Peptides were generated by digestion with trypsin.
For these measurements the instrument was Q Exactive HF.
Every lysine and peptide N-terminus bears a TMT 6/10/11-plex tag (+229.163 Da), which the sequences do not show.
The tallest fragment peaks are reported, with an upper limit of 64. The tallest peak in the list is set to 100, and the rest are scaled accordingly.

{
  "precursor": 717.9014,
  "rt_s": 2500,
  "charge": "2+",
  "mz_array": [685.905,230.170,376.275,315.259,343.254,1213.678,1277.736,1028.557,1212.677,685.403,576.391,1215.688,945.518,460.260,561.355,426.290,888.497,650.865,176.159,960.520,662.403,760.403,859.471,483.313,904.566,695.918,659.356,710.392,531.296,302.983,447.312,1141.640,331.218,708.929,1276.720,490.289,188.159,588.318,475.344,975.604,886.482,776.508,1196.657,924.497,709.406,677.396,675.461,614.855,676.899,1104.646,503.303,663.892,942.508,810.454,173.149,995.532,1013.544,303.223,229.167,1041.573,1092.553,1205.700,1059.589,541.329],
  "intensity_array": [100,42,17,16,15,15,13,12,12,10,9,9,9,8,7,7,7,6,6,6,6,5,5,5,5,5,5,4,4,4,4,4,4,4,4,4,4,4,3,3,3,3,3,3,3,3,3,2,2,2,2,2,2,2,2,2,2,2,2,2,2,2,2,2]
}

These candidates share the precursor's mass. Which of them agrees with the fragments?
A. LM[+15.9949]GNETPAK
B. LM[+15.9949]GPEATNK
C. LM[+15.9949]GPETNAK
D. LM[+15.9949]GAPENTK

Option C: LM[+15.9949]GPETNAK. Matched b and y ions: 7 for A, 7 for B, 9 for C and 6 for D.

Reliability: almost certain, 99%
Peak annotations: 376.275 = y1, 447.312 = y2, 561.355 = y3, 662.403 = y4, 888.497 = y6, 945.518 = y7, 1092.553 = y8, 343.254 = b1, 490.289 = b2, 1028.557 = y8-64, 426.290 = b2-64, 483.313 = b3-64, 709.406 = b5-64, 810.454 = b6-64, 924.497 = b7-64, 995.532 = b8-64, 315.259 = a1, 685.905 = precursor-64^2, 230.170 = intact tag
Likely co-fragmented peptide: TEAGATVTVK, 2+, precursor 717.93. Ions: 460.260 = b2, 475.344 = y2, 531.296 = b3, 576.391 = y3, 588.318 = b4, 659.356 = b5, 675.461 = y4, 760.403 = b6, 776.508 = y5, 859.471 = b7, 904.566 = y7, 960.520 = b8, 975.604 = y8, 1059.589 = b9, 1104.646 = y9